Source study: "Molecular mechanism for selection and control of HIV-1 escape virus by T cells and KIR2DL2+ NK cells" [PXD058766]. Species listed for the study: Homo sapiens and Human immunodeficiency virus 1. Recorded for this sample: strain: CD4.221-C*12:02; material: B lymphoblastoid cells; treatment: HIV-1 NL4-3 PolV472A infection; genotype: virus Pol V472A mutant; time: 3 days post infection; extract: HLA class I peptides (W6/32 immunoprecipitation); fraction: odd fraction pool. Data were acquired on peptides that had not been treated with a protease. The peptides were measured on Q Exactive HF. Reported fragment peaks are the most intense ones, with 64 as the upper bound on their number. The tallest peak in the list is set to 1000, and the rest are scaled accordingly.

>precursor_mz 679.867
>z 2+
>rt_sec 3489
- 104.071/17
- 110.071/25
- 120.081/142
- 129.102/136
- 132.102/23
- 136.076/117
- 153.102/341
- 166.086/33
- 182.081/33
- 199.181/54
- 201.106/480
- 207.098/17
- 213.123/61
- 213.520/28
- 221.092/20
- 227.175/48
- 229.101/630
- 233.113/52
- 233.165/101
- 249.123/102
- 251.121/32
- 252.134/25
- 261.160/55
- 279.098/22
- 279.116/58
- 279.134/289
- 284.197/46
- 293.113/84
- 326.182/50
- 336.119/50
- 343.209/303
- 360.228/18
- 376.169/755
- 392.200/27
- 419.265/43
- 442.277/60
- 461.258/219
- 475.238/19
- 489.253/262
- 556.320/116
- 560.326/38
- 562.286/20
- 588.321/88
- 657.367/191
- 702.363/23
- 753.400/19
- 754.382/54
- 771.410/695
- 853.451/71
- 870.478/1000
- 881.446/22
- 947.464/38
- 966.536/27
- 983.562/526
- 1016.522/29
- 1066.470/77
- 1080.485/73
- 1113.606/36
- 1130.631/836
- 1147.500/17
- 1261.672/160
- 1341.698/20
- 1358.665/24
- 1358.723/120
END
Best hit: PMFIVNTNVPRA
Probability: 99%
Close rivals: none in contention
Modifications: none
Theoretical neutral mass: 1357.7176 Da
Share of listed intensity explained: 79%
Backbone bonds with an ion: 9 of 11
Protein: Macrophage migration inhibitory factor (MIF, P14174)
Peaks accounted for:
- Imm-F, 120.081
- a2, 201.106
- b2, 229.101
- int(FI-CO), 233.165
- int(MF-CO), 251.121
- int(FI), 261.160
- int(MF), 279.116
- y3-NH3, 326.182
- y3, 343.209
- int(FIV), 360.228
- b3, 376.169
- int(MFI), 392.200
- y4, 442.277
- a4, 461.258
- b4, 489.253
- y5, 556.320
- a5, 560.326
- b5, 588.321
- y6, 657.367
- b6, 702.363
- y7-H2O, 753.400
- y7-NH3, 754.382
- y7, 771.410
- y8-NH3, 853.451
- y8, 870.478
- y9-NH3, 966.536
- y9, 983.562
- b9, 1016.522
- y10-NH3, 1113.606
- y10, 1130.631
- y11, 1261.672
- parent, 1358.723